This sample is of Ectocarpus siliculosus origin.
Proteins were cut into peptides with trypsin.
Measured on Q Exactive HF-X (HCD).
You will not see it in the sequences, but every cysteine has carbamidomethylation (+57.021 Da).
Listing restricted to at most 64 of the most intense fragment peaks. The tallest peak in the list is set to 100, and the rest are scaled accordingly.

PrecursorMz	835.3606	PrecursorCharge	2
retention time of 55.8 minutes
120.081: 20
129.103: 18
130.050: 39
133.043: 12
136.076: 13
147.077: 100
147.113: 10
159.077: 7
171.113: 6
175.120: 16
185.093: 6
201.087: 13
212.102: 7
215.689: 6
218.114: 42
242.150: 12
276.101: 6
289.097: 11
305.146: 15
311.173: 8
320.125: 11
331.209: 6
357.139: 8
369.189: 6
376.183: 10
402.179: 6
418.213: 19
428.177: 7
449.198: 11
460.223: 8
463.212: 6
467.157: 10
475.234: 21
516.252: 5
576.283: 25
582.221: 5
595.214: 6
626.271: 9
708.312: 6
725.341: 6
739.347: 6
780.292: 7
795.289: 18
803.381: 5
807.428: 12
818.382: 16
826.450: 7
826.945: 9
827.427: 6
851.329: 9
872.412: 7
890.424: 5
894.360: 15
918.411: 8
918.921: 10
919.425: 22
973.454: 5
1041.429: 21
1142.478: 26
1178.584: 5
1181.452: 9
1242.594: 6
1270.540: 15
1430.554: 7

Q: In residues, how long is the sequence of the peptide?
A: A total of 17 residues.

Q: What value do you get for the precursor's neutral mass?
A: First m/z − 1.00728, then × 2: 1668.707 Da.

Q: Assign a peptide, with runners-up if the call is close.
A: DGFM(ox)QGQAGSEGLASAQ (near certain, 99%)

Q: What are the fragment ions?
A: [(120.081, "imm. F"), (130.050, "y1-NH3"), (147.077, "y1"), (201.087, "y2-NH3"), (218.114, "y2"), (242.150, "int(GLA)"), (305.146, "y3"), (320.125, "b3"), (376.183, "y4"), (467.157, "b4"), (595.214, "b5"), (780.292, "b7"), (851.329, "b8"), (872.412, "y10-H2O"), (890.424, "y10"), (1181.452, "b12")]